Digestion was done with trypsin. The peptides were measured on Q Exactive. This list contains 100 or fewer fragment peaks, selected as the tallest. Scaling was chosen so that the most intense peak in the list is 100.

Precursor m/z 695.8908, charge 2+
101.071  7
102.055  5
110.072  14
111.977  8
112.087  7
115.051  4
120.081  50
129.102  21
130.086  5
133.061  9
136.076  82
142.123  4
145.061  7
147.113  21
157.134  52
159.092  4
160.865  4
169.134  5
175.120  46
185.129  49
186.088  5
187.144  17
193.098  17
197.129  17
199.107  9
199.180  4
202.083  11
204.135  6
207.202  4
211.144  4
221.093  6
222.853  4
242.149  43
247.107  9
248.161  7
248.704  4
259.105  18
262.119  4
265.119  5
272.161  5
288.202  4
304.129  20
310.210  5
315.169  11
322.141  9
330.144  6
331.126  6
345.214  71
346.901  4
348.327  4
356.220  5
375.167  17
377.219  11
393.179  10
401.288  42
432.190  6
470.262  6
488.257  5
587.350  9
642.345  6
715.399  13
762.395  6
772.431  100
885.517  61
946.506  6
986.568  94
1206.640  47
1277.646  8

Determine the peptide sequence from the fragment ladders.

The precursor ion at m/z 695.8908 carries charge 2+, so its neutral mass is 1389.767 Da.

For the y series, read from the C-terminus and start from water plus a proton (19.018):
y1 175.120: +156.102 = R
y2 288.202: +113.082 = L/I
y3 401.288: +113.086 = L/I
y? 587.350: +186.062 = a gap that fits W, or A + D, or E + G (order open)
y? 715.399: +128.049 = Q
y? 772.431: +57.032 = G
y? 885.517: +113.086 = L/I
y? 986.568: +101.051 = T
y? 1206.640: +220.072 = a gap that fits G + Y (order open)
From: last y ion; to: whole peptide (MH+); difference: 184.13 = a gap that fits A + L/I (order open)

In the b series, reading runs from the N-terminus and begins at a proton (1.007):
b2 185.129: +184.122 = a gap that fits A + L/I (order open)
b3 242.149: +57.020 = G

Joining the ladders at b 242.149 and y 986.568: 163.06 = Y

Combined: <184.122>GYTLGQ<186.062>LLR. These steps give only the mass of each gap. Mass does not tell L from I, so L stands for either.

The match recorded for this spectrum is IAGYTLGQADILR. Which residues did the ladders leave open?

IA weighs 184.121, for the gap of 184.122.
AD weighs 186.064, for the gap of 186.062.
Calculated mass 1389.762 Da; observed 1389.767 Da.

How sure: 99%
Labelled peaks:
  175.120 y1
  288.202 y2
  401.288 y3
  587.350 y5
  715.399 y6
  772.431 y7
  885.517 y8
  986.568 y9
  1206.640 y11
  185.129 b2
  242.149 b3
  488.257 b5-H2O
  157.134 a2
  186.088 internal GQ
  193.098 internal GY-CO
  221.093 internal GY
  247.107 internal YT-H2O
  265.119 internal YT
  272.161 internal TLG
  304.129 internal GYT-H2O
  322.141 internal GYT
  393.179 internal AGYT
  101.071 imm(Q)
  112.087 imm(R-NH3)
  136.076 imm(Y)